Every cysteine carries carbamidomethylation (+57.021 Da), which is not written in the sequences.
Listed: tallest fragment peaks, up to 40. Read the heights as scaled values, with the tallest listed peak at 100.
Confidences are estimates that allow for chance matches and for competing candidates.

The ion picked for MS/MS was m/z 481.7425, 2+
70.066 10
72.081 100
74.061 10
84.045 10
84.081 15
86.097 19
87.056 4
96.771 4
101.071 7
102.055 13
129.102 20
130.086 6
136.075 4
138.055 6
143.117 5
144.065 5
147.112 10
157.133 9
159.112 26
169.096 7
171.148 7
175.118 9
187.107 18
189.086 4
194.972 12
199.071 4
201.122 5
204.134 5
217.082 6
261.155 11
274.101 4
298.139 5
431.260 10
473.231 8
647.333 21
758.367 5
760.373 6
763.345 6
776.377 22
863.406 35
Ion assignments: 147.11 y_1 | 261.16 y_2 | 431.26 y_4 | 647.33 y_6 | 776.38 y_7 | 863.41 y_8 | 187.11 b_2 | 129.10 y_1-H2O | 130.09 y_1-NH3 | 758.37 y_7-H2O | 169.10 b_2-H2O | 298.14 b_3-H2O | 159.11 a_2 | 473.23 parent-NH3 2+ | 189.09 internal SE-CO | 199.07 internal SE-H2O | 217.08 internal SE | 274.10 internal SEG | 72.08 immonium V | 84.05 immonium E-H2O | 84.08 immonium K-NH3 | 86.10 immonium L/I | 87.06 immonium N | 102.06 immonium E
Suggested sequence: VSESEGLNK (0.99)
Calculated monoisotopic mass: 961.4716 Da | Share of listed intensity explained: 78% | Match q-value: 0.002 | Precursor neutral mass: 961.470 Da | Peptide ends: one end was not made by the enzyme

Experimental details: Digestion protease: trypsin. The measurements used Q Exactive as the mass spectrometer and HCD for fragmentation.